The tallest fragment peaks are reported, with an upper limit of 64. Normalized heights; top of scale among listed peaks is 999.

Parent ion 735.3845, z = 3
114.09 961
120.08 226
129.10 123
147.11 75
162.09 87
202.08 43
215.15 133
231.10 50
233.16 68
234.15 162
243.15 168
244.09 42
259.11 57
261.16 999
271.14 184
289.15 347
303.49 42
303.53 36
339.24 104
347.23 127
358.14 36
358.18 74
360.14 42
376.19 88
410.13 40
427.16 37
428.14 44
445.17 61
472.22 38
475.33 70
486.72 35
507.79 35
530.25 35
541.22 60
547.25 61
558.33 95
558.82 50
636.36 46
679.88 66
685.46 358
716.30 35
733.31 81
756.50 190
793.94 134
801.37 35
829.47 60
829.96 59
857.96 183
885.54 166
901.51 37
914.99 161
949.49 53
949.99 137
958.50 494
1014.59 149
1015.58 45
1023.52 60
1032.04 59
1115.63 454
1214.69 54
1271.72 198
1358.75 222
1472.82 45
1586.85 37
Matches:
- (ac)-VFSNGADLSGVTEEAPLKLSK | 0.75
Peaks accounted for:
147.11: y1
234.15: y2
347.23: y3
475.33: y4
685.46: y6
756.50: y7
885.54: y8
1014.59: y9
507.79: y9²⁺
1115.63: y10
1214.69: y11
1271.72: y12
636.36: y12²⁺
1358.75: y13
679.88: y13²⁺
793.94: y15²⁺
857.96: y17²⁺
914.99: y18²⁺
958.50: y19²⁺
1032.04: y20²⁺
289.15: b2
376.19: b3
547.25: b5
733.31: b7
129.10: y1-H2O
949.49: y19-H2O²⁺
949.99: y19-NH3²⁺
1023.52: y20-NH3²⁺
271.14: b2-H2O
358.18: b3-H2O
472.22: b4-H2O
716.30: b7-NH3
114.09: a1
261.16: a2
202.08: internal SN
231.10: internal TE
244.09: internal GAD
259.11: internal SNG
339.24: internal PLK
358.14: internal NGAD
360.14: internal TEE
120.08: immonium F

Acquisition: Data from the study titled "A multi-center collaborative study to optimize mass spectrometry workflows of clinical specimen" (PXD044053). The specimen is from Homo sapiens. Pooled plasma or CSF digested with lab-specific protocols (in-gel, in-solution, SP3, PreOmics kits; trypsin or LysC-trypsin), iRT peptides spiked; nano/micro-flow LC on Orbitrap (Exploris, Q Exactive HF/HF-X) or timsTOF, DDA and DIA, ten replicates per setup. Digestion of the proteins employed trypsin. Fragmented by HCD.